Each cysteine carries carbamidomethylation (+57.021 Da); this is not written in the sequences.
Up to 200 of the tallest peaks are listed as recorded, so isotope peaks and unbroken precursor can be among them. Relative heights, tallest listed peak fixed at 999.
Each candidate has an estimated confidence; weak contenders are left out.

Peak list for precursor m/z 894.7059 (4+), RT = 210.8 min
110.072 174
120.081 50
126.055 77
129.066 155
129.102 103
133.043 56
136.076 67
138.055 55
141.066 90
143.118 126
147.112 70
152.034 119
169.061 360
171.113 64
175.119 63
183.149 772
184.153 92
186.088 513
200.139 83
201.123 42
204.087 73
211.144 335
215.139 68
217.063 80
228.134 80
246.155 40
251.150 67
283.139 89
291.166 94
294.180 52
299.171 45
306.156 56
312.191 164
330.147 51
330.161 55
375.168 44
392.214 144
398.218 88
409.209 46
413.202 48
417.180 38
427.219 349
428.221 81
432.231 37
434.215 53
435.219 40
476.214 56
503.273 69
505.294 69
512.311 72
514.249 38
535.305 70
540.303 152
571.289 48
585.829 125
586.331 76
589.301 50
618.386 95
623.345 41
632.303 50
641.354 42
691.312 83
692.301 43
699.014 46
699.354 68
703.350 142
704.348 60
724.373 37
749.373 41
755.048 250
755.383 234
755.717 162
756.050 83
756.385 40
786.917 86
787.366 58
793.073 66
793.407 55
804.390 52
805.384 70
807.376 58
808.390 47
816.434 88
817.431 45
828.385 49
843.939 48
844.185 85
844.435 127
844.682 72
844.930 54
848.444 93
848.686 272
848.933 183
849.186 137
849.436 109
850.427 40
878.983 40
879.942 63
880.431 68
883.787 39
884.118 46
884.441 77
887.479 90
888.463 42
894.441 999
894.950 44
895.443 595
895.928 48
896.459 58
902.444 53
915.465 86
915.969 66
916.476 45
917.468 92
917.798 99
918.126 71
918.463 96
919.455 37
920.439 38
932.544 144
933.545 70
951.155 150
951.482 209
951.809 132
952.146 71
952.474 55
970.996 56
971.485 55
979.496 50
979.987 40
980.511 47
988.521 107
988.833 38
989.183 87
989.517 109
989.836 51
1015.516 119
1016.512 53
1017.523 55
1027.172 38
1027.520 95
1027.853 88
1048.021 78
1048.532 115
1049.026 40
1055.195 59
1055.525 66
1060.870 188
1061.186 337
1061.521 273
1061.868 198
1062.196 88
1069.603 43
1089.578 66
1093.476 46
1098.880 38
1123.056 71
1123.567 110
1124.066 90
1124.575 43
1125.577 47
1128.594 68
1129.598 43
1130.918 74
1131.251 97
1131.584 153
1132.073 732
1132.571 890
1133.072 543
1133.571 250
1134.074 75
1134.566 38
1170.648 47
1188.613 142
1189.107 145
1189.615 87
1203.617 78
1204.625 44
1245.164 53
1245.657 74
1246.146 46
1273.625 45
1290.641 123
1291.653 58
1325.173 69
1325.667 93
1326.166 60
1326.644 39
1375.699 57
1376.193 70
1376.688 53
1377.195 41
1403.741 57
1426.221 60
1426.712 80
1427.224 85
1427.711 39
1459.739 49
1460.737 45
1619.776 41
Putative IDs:
#1 GQPITDITTCLIPAHQAADLSSN(+0.98)THSQVLLTGSK	very strong
Mods: deamidation on N23; Elemental formula: C152H251N43O54S; Share of listed intensity explained: 49%; Bonds covered: 25 of 33; Species: Homo sapiens; Order not shown by the fragments: G1-Q2, T5-D6, P13-A14, S21-N23, S26-V28, G32-S33
Assigned peaks: y22++ 13C 1132.571; y22++ 1132.073; y22++ 13C2 1133.072; b2 186.088; b2-NH3 169.061; int. PITD 427.219; y22+++ 755.048; y22++ 13C3 1133.571; y22+++ 13C 755.383; y27+++ 13C 951.482; y30+++ 1060.870; H immonium 110.072; int. PIT 312.191; y22+++ 13C2 755.717; y32+++ 13C2 1131.584; int. PITDI 540.303; y27+++ 951.155; y23++ 13C 1189.107; y9 932.544; y4 392.214; y23++ 1188.613; y27+++ 13C2 951.809; y16++ 844.435; y11++ 585.829; y22-NH3++ 1123.567; y1-H2O 129.102; y26+++ 13C 917.798; y32+++ 13C 1131.251; y26+++ 13C3 918.463; y6 618.386; y3 291.166; y25++ 13C 1325.667; y26+++ 917.468; y22-NH3++ 13C 1124.066; b3 283.139; y23++ 13C2 1189.615; y15++ 786.917; y18++ 915.465; y27++ 13C2 1427.224; y22+++ 13C3 756.050; int. PITD 13C 428.221; y27++ 13C 1426.712; y20++ 1048.021; y11++ 13C 586.331; y24++ 13C 1245.657; y32+++ 1130.918; y22-H2O++ 1123.056; y27+++ 13C3 952.146; y26+++ 13C2 918.126; y9 13C 933.545; y10++ 535.305; y26++ 13C 1376.193; y1 147.112; y25++ 1325.173; y5 505.294; y20+++ 13C 699.354; y18++ 13C 915.969; y17++ 879.942; y27++ 1426.221; y25++ 13C2 1326.166; y26++ 1375.699; C(cam) immonium 133.043; y19-NH3++ 970.996; int. PAH 306.156; y16++ 13C 844.930; int. PAHQ 434.215; y26++ 13C2 1376.688; y24++ 1245.164; int. PIT-H2O 294.180; y19++ 979.496; y14 1459.739; y11 1170.648; y20+++ 699.014; y25+++ 13C 884.118; y14 13C 1460.737; y18++ 13C2 916.476; int. TCL 375.168; y10 1069.603; y22-NH3++ 13C2 1124.575; int. PITDIT 641.354; y26++ 13C3 1377.195; y25+++ 883.787; y28+++ 988.833

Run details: The sample material stems from Homo sapiens. Experimental condition: material: ejaculated spermatozoa. Digested with trypsin. The data were collected using HCD fragmentation.